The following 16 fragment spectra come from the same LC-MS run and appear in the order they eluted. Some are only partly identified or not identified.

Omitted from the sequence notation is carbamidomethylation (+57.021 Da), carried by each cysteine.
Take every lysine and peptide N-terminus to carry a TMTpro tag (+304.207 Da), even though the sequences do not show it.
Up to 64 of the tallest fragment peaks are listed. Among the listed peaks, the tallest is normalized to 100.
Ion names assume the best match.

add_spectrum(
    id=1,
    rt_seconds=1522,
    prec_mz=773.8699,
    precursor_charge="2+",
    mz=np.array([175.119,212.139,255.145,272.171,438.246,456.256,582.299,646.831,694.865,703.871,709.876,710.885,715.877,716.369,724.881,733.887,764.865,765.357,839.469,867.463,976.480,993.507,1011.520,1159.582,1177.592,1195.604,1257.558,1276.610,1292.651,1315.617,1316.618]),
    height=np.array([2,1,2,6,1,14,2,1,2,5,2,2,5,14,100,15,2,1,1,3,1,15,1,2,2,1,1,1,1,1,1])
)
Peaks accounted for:
- y1, 175.119
- y2-17, 255.145
- y2, 272.171
- y4-18, 438.246
- y4, 456.256
- y6-98, 582.299
- parent-98^2, 724.881
- parent-18^2, 764.865
- parent-17^2, 765.357
- a4, 839.469
- b4, 867.463
- b6-98, 993.507
- b8-98, 1177.592
- b8-18, 1257.558
Matches:
- YRNEGS(ph)PSPR | moderate, 75%
- YRNEGSPS(ph)PR | very low, 15%

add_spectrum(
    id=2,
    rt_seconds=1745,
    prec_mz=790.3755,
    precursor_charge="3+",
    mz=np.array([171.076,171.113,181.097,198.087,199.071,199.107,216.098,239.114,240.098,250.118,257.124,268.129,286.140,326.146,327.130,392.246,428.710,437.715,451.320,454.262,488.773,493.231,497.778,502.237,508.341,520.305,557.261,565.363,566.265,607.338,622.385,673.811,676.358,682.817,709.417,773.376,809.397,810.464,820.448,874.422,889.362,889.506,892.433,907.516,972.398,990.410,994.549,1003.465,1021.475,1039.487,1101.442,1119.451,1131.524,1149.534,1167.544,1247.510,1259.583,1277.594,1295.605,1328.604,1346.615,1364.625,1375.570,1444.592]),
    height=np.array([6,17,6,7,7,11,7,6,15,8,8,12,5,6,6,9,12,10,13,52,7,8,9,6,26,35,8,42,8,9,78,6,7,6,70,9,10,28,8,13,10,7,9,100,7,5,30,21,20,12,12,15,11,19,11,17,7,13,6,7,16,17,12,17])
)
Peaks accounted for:
- internal-PT-28, 171.113
- internal-PT-18, 181.097
- internal-QS-18, 198.087
- internal-PT, 199.107
- internal-QS, 216.098
- internal-QQ, 257.124
- internal-SPT-18, 268.129
- internal-SPT, 286.140
- b1, 392.246
- y1, 451.320
- y7^2, 454.262
- y8-18^2, 488.773
- y8^2, 497.778
- y2, 508.341
- b2, 520.305
- y3, 565.363
- b3, 607.338
- y4, 622.385
- b4-98, 676.358
- y5, 709.417
- y6, 810.464
- b5, 889.362
- y7-18, 889.506
- b6-98, 892.433
- y7, 907.516
- b6-18, 972.398
- b6, 990.410
- y8, 994.549
- b7-98, 1021.475
- b7-18, 1101.442
- b7, 1119.451
- b8-98, 1149.534
- b8, 1247.510
- b9-98, 1277.594
- b10-98, 1364.625
- b9, 1375.570
- b10-18, 1444.592
Matches:
- SQSS(ph)DTEQQSPTSGGGK | high, 90%

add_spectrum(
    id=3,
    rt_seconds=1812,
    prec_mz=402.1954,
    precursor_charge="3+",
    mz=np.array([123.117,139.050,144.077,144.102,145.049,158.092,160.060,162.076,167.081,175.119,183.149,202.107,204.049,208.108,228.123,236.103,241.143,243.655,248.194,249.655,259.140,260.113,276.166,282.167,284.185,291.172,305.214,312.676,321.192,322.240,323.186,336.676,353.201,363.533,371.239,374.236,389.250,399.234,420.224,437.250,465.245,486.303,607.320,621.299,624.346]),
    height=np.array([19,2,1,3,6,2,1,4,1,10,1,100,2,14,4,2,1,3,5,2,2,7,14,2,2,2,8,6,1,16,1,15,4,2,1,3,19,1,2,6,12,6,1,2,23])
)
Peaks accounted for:
- y1-17, 158.092
- y1, 175.119
- y4^2, 243.655
- y2-17, 259.140
- y2, 276.166
- tag ion, 305.214
- y3-18, 371.239
- y3, 389.250
- a1, 437.250
- b1, 465.245
- y4, 486.303
- b3-98, 621.299
Matches:
- CSS(ph)PLTR | moderate, 75%
- CS(ph)SPLTR | very low, 20%

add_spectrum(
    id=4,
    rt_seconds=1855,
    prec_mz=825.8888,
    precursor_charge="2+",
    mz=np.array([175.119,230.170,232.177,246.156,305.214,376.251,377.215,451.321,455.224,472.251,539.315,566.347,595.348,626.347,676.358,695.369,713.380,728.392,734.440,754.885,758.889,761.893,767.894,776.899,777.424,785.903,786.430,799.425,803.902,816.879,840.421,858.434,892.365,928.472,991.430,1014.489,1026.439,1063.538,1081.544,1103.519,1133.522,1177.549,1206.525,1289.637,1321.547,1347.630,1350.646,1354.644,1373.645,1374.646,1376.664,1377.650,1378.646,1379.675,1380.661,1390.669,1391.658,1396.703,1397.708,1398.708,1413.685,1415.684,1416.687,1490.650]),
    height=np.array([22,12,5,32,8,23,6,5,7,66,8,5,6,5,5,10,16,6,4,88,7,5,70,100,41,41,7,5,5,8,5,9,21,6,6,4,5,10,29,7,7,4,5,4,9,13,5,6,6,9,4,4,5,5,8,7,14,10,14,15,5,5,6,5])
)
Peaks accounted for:
- y1, 175.119
- y2, 246.156
- tag ion, 305.214
- b1, 376.251
- y4-17, 455.224
- y4, 472.251
- b2, 539.315
- b3, 626.347
- b4-18, 695.369
- b4, 713.380
- parent-98^2, 776.899
- parent-18^2, 816.879
- y8-98, 840.421
- y10-98, 1014.489
- b8-98, 1081.544
- y11-98, 1177.549
Matches:
- AYSSPSTT(ph)PEAR | low, 45%
- AYSS(ph)PSTTPEAR | very low, 25%
- AYSSPS(ph)TTPEAR | very low, 15%
- AYSSPST(ph)TPEAR | very low, 10%

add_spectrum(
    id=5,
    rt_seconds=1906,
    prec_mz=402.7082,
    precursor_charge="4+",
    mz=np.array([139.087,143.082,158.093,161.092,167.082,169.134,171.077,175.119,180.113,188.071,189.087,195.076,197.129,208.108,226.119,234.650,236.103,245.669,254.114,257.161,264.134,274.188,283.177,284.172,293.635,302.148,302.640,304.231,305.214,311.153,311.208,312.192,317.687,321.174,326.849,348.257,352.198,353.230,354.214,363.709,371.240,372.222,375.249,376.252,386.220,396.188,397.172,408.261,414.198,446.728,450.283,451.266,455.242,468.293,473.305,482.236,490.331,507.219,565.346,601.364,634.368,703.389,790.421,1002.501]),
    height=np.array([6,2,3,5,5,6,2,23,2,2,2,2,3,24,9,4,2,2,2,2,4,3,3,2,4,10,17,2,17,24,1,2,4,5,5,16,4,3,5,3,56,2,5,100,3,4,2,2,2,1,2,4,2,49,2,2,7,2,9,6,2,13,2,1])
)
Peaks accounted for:
- y1-17, 158.093
- internal-TS-28, 161.092
- internal-PV-28, 169.134
- internal-TS-18, 171.077
- y1, 175.119
- internal-TS, 189.087
- internal-PV, 197.129
- internal-PQ, 226.119
- y4^2, 234.650
- y2-17, 257.161
- y2, 274.188
- y5^2, 283.177
- tag ion, 305.214
- y6-98^2, 317.687
- a1, 348.257
- y3-18, 353.230
- y3-17, 354.214
- y3, 371.240
- b1, 376.252
- internal-PQTS, 414.198
- y4-18, 450.283
- y4-17, 451.266
- y9-98^2, 455.242
- y4, 468.293
- b2, 473.305
- y5, 565.346
- b3, 601.364
- y6-98, 634.368
Matches:
- APQTSSS(ph)PPPVR | moderate, 80%
- APQTS(ph)SSPPPVR | very low, 10%
- APQT(ph)SSSPPPVR | very low, 5%

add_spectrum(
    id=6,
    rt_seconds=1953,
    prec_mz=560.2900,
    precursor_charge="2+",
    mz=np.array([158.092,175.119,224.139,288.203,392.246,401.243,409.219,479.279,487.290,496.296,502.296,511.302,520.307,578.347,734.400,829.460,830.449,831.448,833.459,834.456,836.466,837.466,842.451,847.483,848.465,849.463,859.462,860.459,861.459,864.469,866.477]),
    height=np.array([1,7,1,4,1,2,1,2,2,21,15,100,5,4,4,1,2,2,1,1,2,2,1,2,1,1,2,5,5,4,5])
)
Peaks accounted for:
- y1-17, 158.092
- y1, 175.119
- y2, 288.203
- b1, 392.246
- b2, 479.279
- parent-98^2, 511.302
- b3, 578.347
- b5-98, 734.400
- b6-98, 847.483
Matches:
- SSVSS(ph)LR | low, 45%
- SSVS(ph)SLR | very low, 20%

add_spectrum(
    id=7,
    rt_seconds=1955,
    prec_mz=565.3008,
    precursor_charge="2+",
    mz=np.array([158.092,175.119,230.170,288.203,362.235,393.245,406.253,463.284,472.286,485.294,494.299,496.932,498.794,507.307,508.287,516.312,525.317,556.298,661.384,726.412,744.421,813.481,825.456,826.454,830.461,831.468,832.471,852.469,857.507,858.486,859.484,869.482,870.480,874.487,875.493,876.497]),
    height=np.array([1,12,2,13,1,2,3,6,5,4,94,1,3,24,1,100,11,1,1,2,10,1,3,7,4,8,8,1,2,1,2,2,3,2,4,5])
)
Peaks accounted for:
- y1-17, 158.092
- y1, 175.119
- y2, 288.203
- b1, 362.235
- b2, 463.284
- y4-98, 472.286
- parent-98^2, 516.312
- parent-18^2, 556.298
- b4, 661.384
- b5-98, 744.421
- b6-98, 857.507
Matches:
- GTPTT(ph)LR | high, 90%

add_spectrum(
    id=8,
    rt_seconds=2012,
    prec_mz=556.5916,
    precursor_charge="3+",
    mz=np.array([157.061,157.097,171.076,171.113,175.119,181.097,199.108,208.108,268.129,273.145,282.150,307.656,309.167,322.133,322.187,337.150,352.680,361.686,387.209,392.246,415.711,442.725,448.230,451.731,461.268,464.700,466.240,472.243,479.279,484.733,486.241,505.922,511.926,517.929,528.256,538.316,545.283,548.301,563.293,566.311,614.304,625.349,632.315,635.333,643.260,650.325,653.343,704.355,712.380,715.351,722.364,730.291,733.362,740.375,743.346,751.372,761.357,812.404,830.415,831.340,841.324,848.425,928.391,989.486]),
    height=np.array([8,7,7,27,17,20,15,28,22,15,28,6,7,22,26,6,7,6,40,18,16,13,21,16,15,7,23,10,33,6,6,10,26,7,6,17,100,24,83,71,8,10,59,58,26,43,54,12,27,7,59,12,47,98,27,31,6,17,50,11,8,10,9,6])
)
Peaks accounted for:
- internal-PT-28, 171.113
- y1, 175.119
- internal-PT-18, 181.097
- internal-PT, 199.108
- y5-98^2, 273.145
- y5^2, 322.133
- y2, 322.187
- b1, 392.246
- y8-98^2, 415.711
- y4-98, 448.230
- b2-18, 461.268
- y8^2, 464.700
- b2, 479.279
- a3, 538.316
- y5-98, 545.283
- b3-18, 548.301
- b3, 566.311
- a4, 625.349
- y6-98, 632.315
- b4-18, 635.333
- y5, 643.260
- b4, 653.343
- a5, 712.380
- b5-18, 722.364
- y6, 730.291
- y7-98, 733.362
- b5, 740.375
- y8-98, 830.415
- y7, 831.340
- y8, 928.391
Matches:
- SSSSSPTSPGS(ph)FR | low, 50%
- SSSSSPTS(ph)PGSFR | low, 40%
- SSSSSPT(ph)SPGSFR | very low, 5%

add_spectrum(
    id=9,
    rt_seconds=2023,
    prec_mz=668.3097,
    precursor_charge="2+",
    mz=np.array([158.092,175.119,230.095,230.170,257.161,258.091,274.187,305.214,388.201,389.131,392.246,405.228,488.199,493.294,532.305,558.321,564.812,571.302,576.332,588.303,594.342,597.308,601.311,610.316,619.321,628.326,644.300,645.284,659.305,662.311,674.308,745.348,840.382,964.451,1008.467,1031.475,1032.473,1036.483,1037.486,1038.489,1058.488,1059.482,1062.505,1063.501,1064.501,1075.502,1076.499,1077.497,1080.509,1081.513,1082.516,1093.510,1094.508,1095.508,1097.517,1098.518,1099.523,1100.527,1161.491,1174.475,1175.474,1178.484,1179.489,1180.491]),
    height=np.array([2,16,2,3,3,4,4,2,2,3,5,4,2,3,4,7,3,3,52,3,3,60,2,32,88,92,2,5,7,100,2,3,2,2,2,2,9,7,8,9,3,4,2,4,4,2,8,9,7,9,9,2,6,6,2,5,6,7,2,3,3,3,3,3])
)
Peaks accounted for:
- y1-17, 158.092
- y1, 175.119
- internal-PC-28, 230.095
- y2-17, 257.161
- internal-PC, 258.091
- y2, 274.187
- tag ion, 305.214
- y3-17, 388.201
- internal-PCM, 389.131
- b1, 392.246
- y3, 405.228
- internal-PCMV, 488.199
- b2, 493.294
- b3-98, 576.332
- parent-98^2, 619.321
- y5-17, 645.284
- parent-18^2, 659.305
- y5, 662.311
- b3, 674.308
- y6-98, 745.348
- b6-98, 964.451
- b7, 1161.491
Matches:
- STT(ph)PCMVR | very high, 99%

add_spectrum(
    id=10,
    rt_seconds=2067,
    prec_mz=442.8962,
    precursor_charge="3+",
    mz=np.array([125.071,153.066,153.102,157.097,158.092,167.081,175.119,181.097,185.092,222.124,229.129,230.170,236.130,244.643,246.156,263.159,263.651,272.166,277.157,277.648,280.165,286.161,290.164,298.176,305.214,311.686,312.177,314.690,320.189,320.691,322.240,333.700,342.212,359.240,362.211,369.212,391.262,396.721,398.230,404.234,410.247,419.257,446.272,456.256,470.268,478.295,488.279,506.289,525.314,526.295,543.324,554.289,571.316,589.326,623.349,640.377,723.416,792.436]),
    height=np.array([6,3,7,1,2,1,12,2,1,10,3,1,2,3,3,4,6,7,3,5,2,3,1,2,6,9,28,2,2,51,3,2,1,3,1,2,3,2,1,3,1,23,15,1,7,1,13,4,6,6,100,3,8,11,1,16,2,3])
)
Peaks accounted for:
- internal-PS-28, 157.097
- y1-17, 158.092
- internal-PS-18, 167.081
- y1, 175.119
- internal-PS, 185.092
- y2-17, 229.129
- y2, 246.156
- y5-18^2, 263.159
- y5-17^2, 263.651
- y5^2, 272.166
- internal-PSL-18, 280.165
- internal-PSL, 298.176
- tag ion, 305.214
- y6-18^2, 311.686
- y6-17^2, 312.177
- y6^2, 320.691
- y3-17, 342.212
- y3, 359.240
- y7-98^2, 362.211
- internal-PSLA, 369.212
- a1, 391.262
- b1, 419.257
- y4, 446.272
- a2, 478.295
- b2-18, 488.279
- b2, 506.289
- y5-18, 525.314
- y5-17, 526.295
- y5, 543.324
- b3-98, 589.326
- y6-17, 623.349
- y6, 640.377
- y7-98, 723.416
Matches:
- NST(ph)PPSLAR | high, 95%

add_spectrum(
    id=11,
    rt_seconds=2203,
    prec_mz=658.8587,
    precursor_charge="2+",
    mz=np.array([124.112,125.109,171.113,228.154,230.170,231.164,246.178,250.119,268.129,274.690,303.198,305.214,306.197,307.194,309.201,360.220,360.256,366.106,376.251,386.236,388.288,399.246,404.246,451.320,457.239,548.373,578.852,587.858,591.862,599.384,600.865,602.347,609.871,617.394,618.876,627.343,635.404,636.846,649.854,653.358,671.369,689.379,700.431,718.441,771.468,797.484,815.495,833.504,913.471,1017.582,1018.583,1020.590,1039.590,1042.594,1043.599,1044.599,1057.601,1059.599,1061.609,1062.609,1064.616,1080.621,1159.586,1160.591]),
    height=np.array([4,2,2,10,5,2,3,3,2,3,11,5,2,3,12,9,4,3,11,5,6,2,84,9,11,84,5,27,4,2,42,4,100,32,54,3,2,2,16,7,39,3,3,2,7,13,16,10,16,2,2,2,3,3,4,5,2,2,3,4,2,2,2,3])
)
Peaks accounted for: no ion series assigned
Matches: no confident match

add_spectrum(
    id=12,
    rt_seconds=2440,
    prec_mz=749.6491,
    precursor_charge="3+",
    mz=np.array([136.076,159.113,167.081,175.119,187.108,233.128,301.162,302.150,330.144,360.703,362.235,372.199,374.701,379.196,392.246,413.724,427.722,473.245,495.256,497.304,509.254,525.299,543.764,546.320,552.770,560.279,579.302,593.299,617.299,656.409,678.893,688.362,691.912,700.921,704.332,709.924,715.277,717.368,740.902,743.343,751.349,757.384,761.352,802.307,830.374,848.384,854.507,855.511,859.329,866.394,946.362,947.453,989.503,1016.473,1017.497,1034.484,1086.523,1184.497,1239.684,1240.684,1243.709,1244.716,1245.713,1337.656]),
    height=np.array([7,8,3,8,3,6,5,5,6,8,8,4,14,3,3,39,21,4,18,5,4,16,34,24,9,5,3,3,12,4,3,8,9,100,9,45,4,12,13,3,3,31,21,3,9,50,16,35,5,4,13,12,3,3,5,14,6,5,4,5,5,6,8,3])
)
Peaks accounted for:
- immonium Y, 136.076
- y1, 175.119
- y3-98, 301.162
- b1, 362.235
- y4-98, 372.199
- y5-98, 473.245
- a2, 497.304
- b2, 525.299
- y6-98, 560.279
- y7-98, 617.299
- b3, 688.362
- y8-98, 704.332
- y7, 715.277
- b4-98, 757.384
- y9-98, 761.352
- y8, 802.307
- y10-98, 848.384
- y9, 859.329
- y10, 946.362
- y11-98, 947.453
- b6-98, 1017.497
- y12-98, 1034.484
- b7-18, 1184.497
Matches:
- GYYS(ph)PYSVSGSGSTAGS(ph)R | high, 95%

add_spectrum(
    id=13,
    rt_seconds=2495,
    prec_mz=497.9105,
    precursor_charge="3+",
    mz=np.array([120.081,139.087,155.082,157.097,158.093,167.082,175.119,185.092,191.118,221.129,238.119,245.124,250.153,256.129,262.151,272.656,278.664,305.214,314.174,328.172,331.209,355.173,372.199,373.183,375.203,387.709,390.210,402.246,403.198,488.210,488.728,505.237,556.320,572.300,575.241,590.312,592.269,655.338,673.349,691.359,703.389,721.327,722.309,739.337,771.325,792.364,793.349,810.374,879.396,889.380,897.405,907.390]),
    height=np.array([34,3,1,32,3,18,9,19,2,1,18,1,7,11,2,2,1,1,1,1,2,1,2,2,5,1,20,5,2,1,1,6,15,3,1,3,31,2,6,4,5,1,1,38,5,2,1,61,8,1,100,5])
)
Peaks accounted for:
- immonium F, 120.081
- y1-17, 158.093
- y1, 175.119
- y5^2, 250.153
- y6^2, 278.664
- tag ion, 305.214
- y3, 331.209
- y4, 402.246
- y6, 556.320
- b3-98, 590.312
- b4-98, 691.359
- y7, 703.389
- b4-18, 771.325
Matches:
- SS(ph)ETFGPAGVR | low, 60%
- S(ph)SETFGPAGVR | very low, 35%

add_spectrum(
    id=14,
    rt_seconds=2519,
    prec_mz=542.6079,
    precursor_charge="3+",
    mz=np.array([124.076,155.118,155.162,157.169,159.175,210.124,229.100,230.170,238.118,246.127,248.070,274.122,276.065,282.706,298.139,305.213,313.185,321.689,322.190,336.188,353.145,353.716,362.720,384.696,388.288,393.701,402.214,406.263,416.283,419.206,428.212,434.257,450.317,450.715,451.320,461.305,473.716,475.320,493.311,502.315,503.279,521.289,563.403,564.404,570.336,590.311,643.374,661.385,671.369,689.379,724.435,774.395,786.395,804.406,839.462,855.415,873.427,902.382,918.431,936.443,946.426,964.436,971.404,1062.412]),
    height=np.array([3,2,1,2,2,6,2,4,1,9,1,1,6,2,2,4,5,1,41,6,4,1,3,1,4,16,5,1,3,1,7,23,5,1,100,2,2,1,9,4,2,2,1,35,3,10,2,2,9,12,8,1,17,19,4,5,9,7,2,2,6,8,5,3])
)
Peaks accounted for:
- internal-CL-28, 246.127
- internal-DC-28, 248.070
- internal-CL, 274.122
- internal-DC, 276.065
- y2^2, 282.706
- tag ion, 305.213
- y3^2, 362.720
- a1, 406.263
- b1, 434.257
- y1, 451.320
- b2-18, 503.279
- b2, 521.289
- y2, 564.404
- b3-98, 590.311
- b4-98, 689.379
- y3, 724.435
- b5-98, 804.406
- y4, 839.462
- b5, 902.382
- b6-98, 964.436
- b6, 1062.412
Matches:
- ESS(ph)VDCLK | high, 95%

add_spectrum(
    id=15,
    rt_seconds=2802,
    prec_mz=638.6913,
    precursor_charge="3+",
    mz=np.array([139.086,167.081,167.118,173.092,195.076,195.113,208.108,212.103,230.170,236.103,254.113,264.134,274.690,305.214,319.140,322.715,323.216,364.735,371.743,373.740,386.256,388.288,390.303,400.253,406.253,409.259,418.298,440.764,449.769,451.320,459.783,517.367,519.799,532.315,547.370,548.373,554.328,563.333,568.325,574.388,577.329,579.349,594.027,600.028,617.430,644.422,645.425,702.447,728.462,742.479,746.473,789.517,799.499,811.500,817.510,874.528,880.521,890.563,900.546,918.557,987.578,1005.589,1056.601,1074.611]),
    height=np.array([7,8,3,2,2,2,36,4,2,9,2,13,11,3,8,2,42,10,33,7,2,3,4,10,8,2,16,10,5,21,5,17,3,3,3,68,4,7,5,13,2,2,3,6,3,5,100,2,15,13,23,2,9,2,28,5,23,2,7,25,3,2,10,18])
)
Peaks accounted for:
- internal-PP-28, 167.118
- internal-AT, 173.092
- internal-PP, 195.113
- y2^2, 274.690
- tag ion, 305.214
- y3^2, 323.216
- y4^2, 371.743
- a1, 390.303
- y5-98^2, 406.253
- b1, 418.298
- y6-98^2, 449.769
- y1, 451.320
- b2, 517.367
- y2, 548.373
- b3, 574.388
- a4, 617.430
- b4, 645.425
- b5-18, 728.462
- y4, 742.479
- b5, 746.473
- a6, 789.517
- b6-18, 799.499
- y5-98, 811.500
- b6, 817.510
- a7, 890.563
- b7-18, 900.546
- b7, 918.557
- b8-18, 987.578
- b8, 1005.589
- b9-98, 1074.611
Matches:
- LVGATATSS(ph)PPPK | very high, 99%

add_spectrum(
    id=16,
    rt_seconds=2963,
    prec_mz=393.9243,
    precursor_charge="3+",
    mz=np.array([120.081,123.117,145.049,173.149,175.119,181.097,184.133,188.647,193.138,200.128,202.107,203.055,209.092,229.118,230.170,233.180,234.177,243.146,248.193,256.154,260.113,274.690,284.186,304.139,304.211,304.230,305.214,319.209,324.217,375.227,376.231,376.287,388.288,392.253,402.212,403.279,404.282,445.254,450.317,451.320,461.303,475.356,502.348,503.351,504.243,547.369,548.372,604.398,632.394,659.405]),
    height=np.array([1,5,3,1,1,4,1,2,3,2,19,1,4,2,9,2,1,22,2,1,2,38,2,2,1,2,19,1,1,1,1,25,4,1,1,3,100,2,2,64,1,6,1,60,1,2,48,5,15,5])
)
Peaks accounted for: no ion series assigned
Matches: unknown

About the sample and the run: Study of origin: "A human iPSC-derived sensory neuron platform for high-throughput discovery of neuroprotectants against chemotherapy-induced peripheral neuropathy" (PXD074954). The material is from Homo sapiens. Sample details: run type: fraction series; extract: Fe-NTA phosphopeptide enrichment; fraction: 11. Peptides were generated by digestion with trypsin. The spectra come from Orbitrap Ascend, and fragmentation was by HCD.